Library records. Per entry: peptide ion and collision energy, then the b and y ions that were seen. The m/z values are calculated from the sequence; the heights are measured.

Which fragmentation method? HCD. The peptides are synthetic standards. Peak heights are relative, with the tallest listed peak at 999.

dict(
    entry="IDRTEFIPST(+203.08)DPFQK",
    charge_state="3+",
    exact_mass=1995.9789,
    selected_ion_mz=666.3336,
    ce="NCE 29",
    peak_list=[(147.113, 70, "y1"), (275.171, 110, "y2"), (381.693, 60, "b6++"), (385.219, 20, "b3"), (422.240, 10, "y3"), (519.293, 999, "y4"), (561.769, 30, "y8++"), (615.310, 100, "b5"), (634.320, 40, "y5"), (762.378, 460, "b6"), (875.462, 719, "b7"), (972.515, 10, "b8"), (1122.531, 100, "y8")]
)

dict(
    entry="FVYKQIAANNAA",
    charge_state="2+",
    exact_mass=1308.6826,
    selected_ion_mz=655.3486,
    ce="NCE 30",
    peak_list=[(161.092, 120, "y2"), (247.144, 999, "b2"), (275.135, 210, "y3"), (389.178, 110, "y4"), (410.207, 110, "b3"), (518.285, 250, "b9++"), (575.306, 689, "b10++"), (610.825, 619, "b11++"), (666.361, 280, "b5"), (779.445, 589, "b6"), (850.482, 609, "b7"), (921.519, 539, "b8"), (1035.562, 360, "b9"), (1063.553, 210, "y10")]
)

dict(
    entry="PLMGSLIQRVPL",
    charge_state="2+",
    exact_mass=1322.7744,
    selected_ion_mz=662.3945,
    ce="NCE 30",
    peak_list=[(132.102, 210, "y1"), (211.144, 902, "b2"), (229.155, 838, "y2"), (342.185, 145, "b3"), (399.206, 48, "b4"), (484.324, 129, "y4"), (486.238, 81, "b5"), (498.787, 322, "b9++"), (548.321, 306, "b10++"), (596.847, 64, "b11++"), (599.322, 97, "b6"), (612.383, 258, "y5"), (725.467, 290, "y6"), (838.551, 177, "y7"), (840.465, 48, "b8"), (925.583, 177, "y8"), (982.604, 693, "y9"), (996.566, 129, "b9"), (1095.634, 483, "b10"), (1113.645, 999, "y10"), (1226.729, 193, "y11")]
)

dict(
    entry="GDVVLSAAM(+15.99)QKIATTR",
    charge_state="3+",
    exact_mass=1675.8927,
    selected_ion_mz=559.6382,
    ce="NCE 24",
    peak_list=[(173.056, 10, "b2"), (272.124, 230, "b3"), (371.193, 160, "b4"), (448.251, 30, "y4"), (482.766, 40, "y8++"), (484.277, 90, "b5"), (518.284, 100, "y9++"), (553.803, 170, "y10++"), (558.790, 20, "b11++"), (561.336, 20, "y5"), (571.309, 20, "b6"), (597.319, 789, "y11++"), (653.861, 999, "y12++"), (703.395, 460, "y13++"), (752.929, 40, "y14++")]
)

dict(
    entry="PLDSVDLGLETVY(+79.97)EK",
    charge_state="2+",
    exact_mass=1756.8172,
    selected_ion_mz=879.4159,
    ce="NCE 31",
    peak_list=[(147.113, 80, "y1"), (211.144, 380, "b2"), (276.155, 50, "y2"), (326.171, 849, "b3"), (413.203, 430, "b4"), (512.271, 70, "b5"), (519.185, 769, "y3"), (618.253, 310, "y4"), (627.298, 529, "b6"), (719.301, 460, "y5"), (740.383, 160, "b7"), (848.344, 260, "y6"), (961.428, 240, "y7"), (1018.449, 999, "y8"), (1039.531, 80, "b10"), (1131.533, 500, "y9"), (1246.560, 709, "y10"), (1345.629, 90, "y11"), (1432.661, 170, "y12"), (1547.688, 350, "y13")]
)

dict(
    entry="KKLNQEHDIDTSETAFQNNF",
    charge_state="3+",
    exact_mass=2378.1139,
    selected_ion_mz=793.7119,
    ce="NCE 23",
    peak_list=[(129.102, 54, "b2++"), (166.086, 71, "y1"), (280.129, 161, "y2"), (394.172, 143, "y3"), (439.746, 36, "b7++"), (497.259, 71, "b8++"), (522.231, 107, "y4"), (553.801, 89, "b9++"), (611.315, 143, "b10++"), (661.839, 89, "b11++"), (669.299, 71, "y5"), (705.355, 71, "b12++"), (740.336, 18, "y6"), (769.876, 214, "b13++"), (820.400, 268, "b14++"), (855.918, 999, "b15++"), (929.453, 731, "b16++"), (993.482, 731, "b17++"), (1050.503, 392, "b18++"), (1106.595, 18, "b9")]
)

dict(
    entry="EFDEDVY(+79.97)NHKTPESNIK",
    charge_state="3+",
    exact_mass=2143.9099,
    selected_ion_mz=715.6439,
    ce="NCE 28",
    peak_list=[(147.113, 170, "y1"), (277.118, 130, "b2"), (392.145, 60, "b3"), (461.272, 50, "y4"), (527.288, 50, "y9++"), (584.309, 150, "y10++"), (687.367, 470, "y6"), (705.824, 649, "y11++"), (755.359, 579, "y12++"), (788.415, 240, "y7"), (812.872, 939, "y13++"), (877.393, 380, "y14++"), (916.510, 160, "y8"), (934.907, 999, "y15++"), (1008.441, 50, "y16++")]
)

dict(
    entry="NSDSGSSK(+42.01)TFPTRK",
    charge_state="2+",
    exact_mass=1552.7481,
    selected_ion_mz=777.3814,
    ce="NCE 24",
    peak_list=[(147.113, 30, "y1"), (202.082, 260, "b2"), (317.109, 100, "b3"), (404.141, 110, "b4"), (501.314, 889, "y4"), (548.195, 50, "b6"), (575.814, 130, "y10++"), (619.330, 999, "y11++"), (648.383, 330, "y5"), (676.844, 480, "y12++"), (704.329, 130, "b13++"), (720.360, 350, "y13++"), (749.430, 380, "y6"), (906.380, 40, "b9"), (919.536, 160, "y7"), (1006.568, 240, "y8"), (1053.448, 110, "b10"), (1093.600, 180, "y9"), (1150.621, 250, "y10"), (1237.654, 260, "y11"), (1352.680, 170, "y12")]
)

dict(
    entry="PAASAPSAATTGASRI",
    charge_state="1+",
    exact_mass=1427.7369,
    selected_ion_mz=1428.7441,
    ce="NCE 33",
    peak_list=[(240.134, 278, "b3"), (288.203, 178, "y2"), (327.166, 633, "b4"), (398.203, 411, "b5"), (495.256, 189, "b6"), (503.294, 377, "y5"), (604.341, 322, "y6"), (653.325, 344, "b8"), (724.362, 377, "b9"), (776.426, 266, "y8"), (847.463, 244, "y9"), (926.458, 200, "b11"), (1031.548, 677, "y11"), (1102.585, 333, "y12"), (1297.650, 999, "b15")]
)